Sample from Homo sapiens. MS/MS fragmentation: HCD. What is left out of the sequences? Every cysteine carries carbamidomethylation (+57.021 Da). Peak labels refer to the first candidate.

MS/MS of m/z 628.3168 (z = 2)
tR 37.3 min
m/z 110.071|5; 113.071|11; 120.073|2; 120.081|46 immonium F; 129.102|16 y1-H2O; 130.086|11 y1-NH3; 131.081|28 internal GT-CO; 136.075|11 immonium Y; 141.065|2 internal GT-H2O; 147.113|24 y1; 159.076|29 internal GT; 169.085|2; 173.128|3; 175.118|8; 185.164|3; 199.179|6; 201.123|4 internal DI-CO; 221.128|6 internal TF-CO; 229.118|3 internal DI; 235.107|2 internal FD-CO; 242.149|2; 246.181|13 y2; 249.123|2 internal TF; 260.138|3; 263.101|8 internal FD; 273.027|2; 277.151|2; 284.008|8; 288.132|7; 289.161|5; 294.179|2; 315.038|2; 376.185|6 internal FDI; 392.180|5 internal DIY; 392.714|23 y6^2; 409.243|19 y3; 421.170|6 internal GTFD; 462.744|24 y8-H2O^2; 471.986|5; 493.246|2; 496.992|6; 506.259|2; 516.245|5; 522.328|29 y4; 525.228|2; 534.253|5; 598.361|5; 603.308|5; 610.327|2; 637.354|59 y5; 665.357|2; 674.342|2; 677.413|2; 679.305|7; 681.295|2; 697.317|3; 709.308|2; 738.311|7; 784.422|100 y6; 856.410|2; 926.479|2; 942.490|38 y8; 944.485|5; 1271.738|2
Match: [+42.0106]-DRGTFDIYVK
Chance of being right: 0.99
Monoisotopic mass: 1254.6245 Da
Error: -4.3 ppm
Explained intensity: 77%
Protein: cAMP-dependent protein kinase type II-beta regulatory subunit (PRKAR2B, P31323)
Organism: Homo sapiens
Order not fixed by the main ion series: D1-R2, G3-T4